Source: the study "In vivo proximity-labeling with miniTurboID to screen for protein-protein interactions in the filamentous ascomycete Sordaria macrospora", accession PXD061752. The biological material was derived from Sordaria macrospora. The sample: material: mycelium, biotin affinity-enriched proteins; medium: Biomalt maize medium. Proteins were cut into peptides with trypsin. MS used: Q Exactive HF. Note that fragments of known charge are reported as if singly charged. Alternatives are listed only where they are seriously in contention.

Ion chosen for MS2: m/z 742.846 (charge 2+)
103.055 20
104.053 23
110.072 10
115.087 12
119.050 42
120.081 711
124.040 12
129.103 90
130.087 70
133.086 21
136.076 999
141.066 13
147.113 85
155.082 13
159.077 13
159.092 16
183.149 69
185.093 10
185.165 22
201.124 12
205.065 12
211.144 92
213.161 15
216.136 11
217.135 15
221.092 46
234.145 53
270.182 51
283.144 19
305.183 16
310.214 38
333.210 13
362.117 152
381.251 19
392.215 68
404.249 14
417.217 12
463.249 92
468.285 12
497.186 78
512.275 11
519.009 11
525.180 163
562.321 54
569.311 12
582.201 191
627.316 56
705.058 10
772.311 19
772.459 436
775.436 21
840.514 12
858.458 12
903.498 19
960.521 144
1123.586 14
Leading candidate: C[+39.9949]AFYGMPLVASSAK
Reliability: 70%
Lower-ranked matches: -
Precursor neutral mass: 1483.677 Da
Marked peaks:
m/z 136.076: imm(Y)
m/z 120.081: imm(F)
m/z 772.459: y8
m/z 582.201: b5
m/z 525.180: b4
m/z 362.117: b3
m/z 960.521: y10
m/z 463.249: y5
m/z 211.144: internal PL
m/z 129.103: y1-H2O
m/z 147.113: y1
m/z 497.186: a4
m/z 130.087: y1-NH3
m/z 183.149: internal PL-CO
m/z 392.215: y4
m/z 627.316: y12-NH3 2+
m/z 562.321: y6
m/z 221.092: internal YG
m/z 310.214: internal PLV
m/z 104.053: imm(M)
m/z 185.165: internal LV-CO
m/z 381.251: internal PLVA
m/z 903.498: y9
m/z 305.183: y3
m/z 213.161: internal LV
m/z 1123.586: y11
m/z 141.066: internal AS-H2O
m/z 159.077: internal AS
m/z 468.285: internal PLVAS
m/z 201.124: y2-NH3